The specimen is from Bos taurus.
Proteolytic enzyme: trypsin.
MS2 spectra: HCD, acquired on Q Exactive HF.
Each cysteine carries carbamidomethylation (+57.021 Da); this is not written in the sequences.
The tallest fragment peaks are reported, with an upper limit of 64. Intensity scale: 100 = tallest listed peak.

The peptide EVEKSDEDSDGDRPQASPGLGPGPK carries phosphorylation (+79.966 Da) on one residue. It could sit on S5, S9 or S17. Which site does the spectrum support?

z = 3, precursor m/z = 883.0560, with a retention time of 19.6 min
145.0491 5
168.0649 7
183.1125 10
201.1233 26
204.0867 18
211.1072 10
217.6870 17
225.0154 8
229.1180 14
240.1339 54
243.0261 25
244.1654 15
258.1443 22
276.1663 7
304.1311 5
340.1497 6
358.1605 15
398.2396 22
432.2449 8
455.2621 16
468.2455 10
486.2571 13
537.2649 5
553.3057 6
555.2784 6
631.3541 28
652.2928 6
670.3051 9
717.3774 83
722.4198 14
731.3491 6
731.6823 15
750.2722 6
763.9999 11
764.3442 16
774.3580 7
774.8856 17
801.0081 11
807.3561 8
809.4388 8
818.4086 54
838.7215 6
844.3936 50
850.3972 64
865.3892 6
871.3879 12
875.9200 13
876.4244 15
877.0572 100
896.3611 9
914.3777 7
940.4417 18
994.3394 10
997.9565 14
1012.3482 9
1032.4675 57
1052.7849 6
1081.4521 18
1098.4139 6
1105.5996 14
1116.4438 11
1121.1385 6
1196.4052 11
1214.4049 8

What is seen for y(17)^2+ at 818.4086, y(19)^2+ at 940.4417 and y(20)^2+ at 997.9565 fits S5 and does not fit S9. y(13)^2+ at 631.3541, y(15)^2+ at 717.3774 and y(17)^2+ at 818.4086 can be explained by S5 but not by S17. S5 is the site: EVEKS(+79.97)DEDSDGDRPQASPGLGPGPK.

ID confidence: very strong
Peak labels: 244.1654 [y(2)], 398.2396 [y(4)], 455.2621 [y(5)], 722.4198 [y(8)], 1105.5996 [y(12)], 553.3057 [y(12)^2+], 631.3541 [y(13)^2+], 717.3774 [y(15)^2+], 774.8856 [y(16)^2+], 818.4086 [y(17)^2+], 875.9200 [y(18)^2+], 940.4417 [y(19)^2+], 997.9565 [y(20)^2+], 1081.4521 [y(21)^2+], 763.9999 [y(22)^3+], 229.1180 [b(2)], 358.1605 [b(3)], 486.2571 [b(4)], 1012.3482 [b(8)], 1214.4049 [b(10)], 276.1663 [y(6)-NH3^2+], 1032.4675 [y(21)-H3PO4^2+], 211.1072 [b(2)-H2O], 340.1497 [b(3)-H2O], 468.2455 [b(4)-H2O], 555.2784 [b(5)-H3PO4], 670.3051 [b(6)-H3PO4], 750.2722 [b(6)-H2O], 914.3777 [b(8)-H3PO4], 994.3394 [b(8)-H2O], 1196.4052 [b(10)-H2O], 201.1233 [a(2)], 850.3972 [precursor-H3PO4^3+], 877.0572 [precursor-H2O^3+], 240.1339 [internal-EK-H2O], 258.1443 [internal-EK], 876.4244 [y(18)^2+ 13C]